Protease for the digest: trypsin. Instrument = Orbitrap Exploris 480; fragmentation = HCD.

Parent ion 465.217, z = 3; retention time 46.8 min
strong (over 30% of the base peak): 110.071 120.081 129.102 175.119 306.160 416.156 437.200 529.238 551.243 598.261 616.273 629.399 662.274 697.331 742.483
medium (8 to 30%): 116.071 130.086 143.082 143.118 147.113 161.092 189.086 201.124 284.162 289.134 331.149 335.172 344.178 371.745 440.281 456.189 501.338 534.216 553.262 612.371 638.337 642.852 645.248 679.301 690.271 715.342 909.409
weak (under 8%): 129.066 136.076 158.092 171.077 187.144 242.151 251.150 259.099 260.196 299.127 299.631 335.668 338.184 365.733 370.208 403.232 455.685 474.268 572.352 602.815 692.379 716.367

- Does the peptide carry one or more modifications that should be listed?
  Nope.

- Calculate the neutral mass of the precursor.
  1392.629 Da. Working: subtract the proton mass 1.00728 from the m/z, then multiply by 3.

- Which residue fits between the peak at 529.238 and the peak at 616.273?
  The gap comes to 87.035. The residue that fits is serine (S), residue mass 87.032.

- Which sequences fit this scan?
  {"DYHISVQNMMR": "firm"}

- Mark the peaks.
  * 175.119 = y1
* 306.160 = y2
* 437.200 = y3
* 551.243 = y4
* 679.301 = y5
* 416.156 = b3
* 529.238 = b4
* 616.273 = b5
* 715.342 = b6
* 158.092 = y1-NH3
* 289.134 = y2-NH3
* 534.216 = y4-NH3
* 662.274 = y5-NH3
* 598.261 = b5-H2O
* 697.331 = b6-H2O
* 201.124 = IS internal
* 251.150 = HI internal
* 338.184 = HIS internal
* 110.071 = immonium H
* 136.076 = immonium Y

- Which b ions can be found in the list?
  b3, b4, b5 and b6.

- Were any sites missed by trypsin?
  Missed cleavages: none.

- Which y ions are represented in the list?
  y1, y2, y3, y4 and y5.

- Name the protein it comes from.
  ATP synthase peripheral stalk subunit b, mitochondrial (Atp5pb, Q9CQQ7), residues 198 to 208.